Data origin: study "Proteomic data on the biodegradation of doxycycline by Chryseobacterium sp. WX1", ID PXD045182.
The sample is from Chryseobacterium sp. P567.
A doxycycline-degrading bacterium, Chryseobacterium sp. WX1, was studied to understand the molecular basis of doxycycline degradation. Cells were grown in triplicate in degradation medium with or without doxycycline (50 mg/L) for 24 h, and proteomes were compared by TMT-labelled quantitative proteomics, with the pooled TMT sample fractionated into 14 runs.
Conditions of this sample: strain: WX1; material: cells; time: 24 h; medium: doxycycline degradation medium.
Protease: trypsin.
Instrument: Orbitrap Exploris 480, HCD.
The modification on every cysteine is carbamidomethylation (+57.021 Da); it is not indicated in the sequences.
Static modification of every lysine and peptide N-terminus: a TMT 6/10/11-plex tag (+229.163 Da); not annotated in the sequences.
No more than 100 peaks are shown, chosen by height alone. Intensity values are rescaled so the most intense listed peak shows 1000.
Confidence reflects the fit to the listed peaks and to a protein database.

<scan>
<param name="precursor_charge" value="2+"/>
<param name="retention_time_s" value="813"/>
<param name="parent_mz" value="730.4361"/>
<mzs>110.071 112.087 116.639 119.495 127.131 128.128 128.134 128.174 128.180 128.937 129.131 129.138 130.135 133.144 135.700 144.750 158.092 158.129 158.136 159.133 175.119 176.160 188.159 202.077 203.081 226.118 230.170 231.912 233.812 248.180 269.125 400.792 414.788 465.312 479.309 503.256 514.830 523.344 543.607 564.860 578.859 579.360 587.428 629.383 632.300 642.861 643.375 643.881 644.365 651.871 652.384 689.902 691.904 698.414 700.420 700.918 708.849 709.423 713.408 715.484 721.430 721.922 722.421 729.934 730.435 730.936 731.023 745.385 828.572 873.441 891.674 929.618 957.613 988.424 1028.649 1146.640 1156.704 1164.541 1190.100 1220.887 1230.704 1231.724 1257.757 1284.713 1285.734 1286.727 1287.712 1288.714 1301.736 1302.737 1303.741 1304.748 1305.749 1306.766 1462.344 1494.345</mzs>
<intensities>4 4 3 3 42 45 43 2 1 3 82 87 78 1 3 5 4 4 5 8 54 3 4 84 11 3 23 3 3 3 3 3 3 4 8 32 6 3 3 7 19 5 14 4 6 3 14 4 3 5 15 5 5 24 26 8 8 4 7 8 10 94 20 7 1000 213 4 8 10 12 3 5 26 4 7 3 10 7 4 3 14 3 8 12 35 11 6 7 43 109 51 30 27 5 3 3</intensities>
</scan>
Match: KQIEAQER (99%)
Chemical formula: C57[13C]8H112N16[15N]2O19; Share of listed intensity explained: 76%; Bond coverage: 7 of 7; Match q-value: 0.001; Stretches of unproven order: none
Marked peaks: 175.119 is y1, 503.256 is y4, 632.300 is y5, 745.385 is y6, 873.441 is y7, 587.428 is b1, 715.484 is b2, 828.572 is b3, 957.613 is b4, 479.309 is b4++, 1028.649 is b5, 514.830 is b5++, 1156.704 is b6, 578.859 is b6++, 1285.734 is b7, 643.375 is b7++, 158.092 is y1-NH3, 929.618 is a4, 1257.757 is a7, 721.430 is prec-H2O++, 721.922 is prec-NH3++, 730.435 is prec++, 112.087 is Imm-R-NH3, 230.170 is cleaved tag, 127.131 is reporter, 128.128 is reporter, 128.134 is reporter, 129.131 is reporter, 129.138 is reporter, 130.135 is reporter, 579.360 is b6++ iso1, 643.881 is b7++ iso1, 722.421 is prec-NH3++ iso1, 730.936 is prec++ iso1, 1286.727 is b7 iso1